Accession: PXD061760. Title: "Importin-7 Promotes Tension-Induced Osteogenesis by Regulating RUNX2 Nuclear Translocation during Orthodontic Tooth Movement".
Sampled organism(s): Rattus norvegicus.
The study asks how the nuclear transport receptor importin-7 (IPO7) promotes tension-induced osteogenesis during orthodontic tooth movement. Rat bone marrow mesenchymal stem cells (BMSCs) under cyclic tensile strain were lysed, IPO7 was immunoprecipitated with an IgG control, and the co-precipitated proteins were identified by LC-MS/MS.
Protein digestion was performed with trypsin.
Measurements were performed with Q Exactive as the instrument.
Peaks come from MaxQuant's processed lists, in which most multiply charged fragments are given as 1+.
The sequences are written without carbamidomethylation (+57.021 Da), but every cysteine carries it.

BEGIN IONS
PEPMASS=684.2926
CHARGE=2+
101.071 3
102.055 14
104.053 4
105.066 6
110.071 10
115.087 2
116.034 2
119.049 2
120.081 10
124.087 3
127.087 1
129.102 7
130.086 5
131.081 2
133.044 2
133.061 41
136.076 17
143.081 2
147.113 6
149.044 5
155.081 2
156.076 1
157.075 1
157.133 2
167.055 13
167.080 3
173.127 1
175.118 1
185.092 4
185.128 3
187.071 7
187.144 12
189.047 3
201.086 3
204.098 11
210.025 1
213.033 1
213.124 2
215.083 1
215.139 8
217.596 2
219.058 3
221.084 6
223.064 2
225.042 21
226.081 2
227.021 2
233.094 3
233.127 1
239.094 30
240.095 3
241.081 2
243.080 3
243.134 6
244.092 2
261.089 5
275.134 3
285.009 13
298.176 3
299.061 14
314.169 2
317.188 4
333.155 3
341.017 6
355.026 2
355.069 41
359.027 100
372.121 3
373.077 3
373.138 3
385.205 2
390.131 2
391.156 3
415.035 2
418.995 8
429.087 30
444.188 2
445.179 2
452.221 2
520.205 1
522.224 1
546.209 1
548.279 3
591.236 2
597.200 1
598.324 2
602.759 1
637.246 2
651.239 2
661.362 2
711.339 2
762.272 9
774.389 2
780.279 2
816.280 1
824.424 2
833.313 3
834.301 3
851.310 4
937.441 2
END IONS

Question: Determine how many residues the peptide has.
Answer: Residues: 12.

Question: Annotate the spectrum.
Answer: 102.06: a(1); 104.05: immonium M; 116.03: y(1)-NH3; 120.08: immonium F; 133.06: y(1); 187.07: y(2)-NH3; 204.10: y(2); 233.09: a(2); 243.08: b(2)-H2O; 261.09: b(2); 275.13: y(3); 314.17: ALE internal; 333.16: NFA internal; 372.12: b(3)-H2O; 385.21: ALEA internal; 390.13: b(3); 391.16: ENF internal; 520.21: EENF internal; 762.27: b(6)-H2O; 780.28: b(6); 833.31: b(7)-H2O; 834.30: b(7)-NH3; 851.31: b(7)

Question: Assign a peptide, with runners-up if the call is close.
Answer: EMEENFALEAAN, near certain, 99%

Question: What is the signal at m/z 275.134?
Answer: The ion y(3) gives the peak at m/z 275.134; it corresponds to the last 3 residues (AAN), charge 1+.

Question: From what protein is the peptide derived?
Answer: Vimentin (Vim, P31000), residues 346 to 357.

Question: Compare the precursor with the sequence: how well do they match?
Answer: With a calculated m/z of 684.2928, the error comes to -0.3 ppm.

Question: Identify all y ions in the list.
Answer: y1, y2 and y3.